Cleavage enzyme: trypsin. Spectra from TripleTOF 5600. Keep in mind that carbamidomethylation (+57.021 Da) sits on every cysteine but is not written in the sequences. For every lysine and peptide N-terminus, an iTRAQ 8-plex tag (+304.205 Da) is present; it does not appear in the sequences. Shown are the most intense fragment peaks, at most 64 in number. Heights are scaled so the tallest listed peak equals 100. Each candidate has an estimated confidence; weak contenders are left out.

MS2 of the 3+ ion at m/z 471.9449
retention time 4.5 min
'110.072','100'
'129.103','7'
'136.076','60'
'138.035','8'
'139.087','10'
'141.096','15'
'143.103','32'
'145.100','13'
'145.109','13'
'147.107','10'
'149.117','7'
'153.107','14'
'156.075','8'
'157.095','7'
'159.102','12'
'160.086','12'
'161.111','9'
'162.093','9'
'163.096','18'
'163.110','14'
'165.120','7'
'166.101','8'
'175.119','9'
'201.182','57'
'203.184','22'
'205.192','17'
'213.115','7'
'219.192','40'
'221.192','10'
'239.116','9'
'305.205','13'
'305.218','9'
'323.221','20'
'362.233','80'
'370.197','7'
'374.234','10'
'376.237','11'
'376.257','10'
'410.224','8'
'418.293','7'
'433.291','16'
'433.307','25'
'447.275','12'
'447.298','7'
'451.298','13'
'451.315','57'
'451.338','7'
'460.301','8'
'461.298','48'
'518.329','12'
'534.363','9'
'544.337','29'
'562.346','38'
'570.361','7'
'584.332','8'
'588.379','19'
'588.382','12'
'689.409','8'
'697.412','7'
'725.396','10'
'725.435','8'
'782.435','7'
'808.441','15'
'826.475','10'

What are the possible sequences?
GVTYTHK
Estimated confidence: near certain, 99%
Runners-up: none found

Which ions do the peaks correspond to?
110.072 Imm-H; 136.076 Imm-Y; 239.116 int TH; 305.205 whole tag; 362.233 b(1); 433.307 a(2); 451.315 y(1); 461.298 b(2); 534.363 a(3); 544.337 b(3)-H2O; 562.346 b(3); 570.361 y(2)-H2O; 588.379 y(2); 689.409 y(3); 697.412 a(4); 725.396 b(4); 808.441 b(5)-H2O; 826.475 b(5)

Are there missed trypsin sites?
Zero missed sites.

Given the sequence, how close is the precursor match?
Since the calculated m/z is 471.9485, the error works out to -7.7 ppm.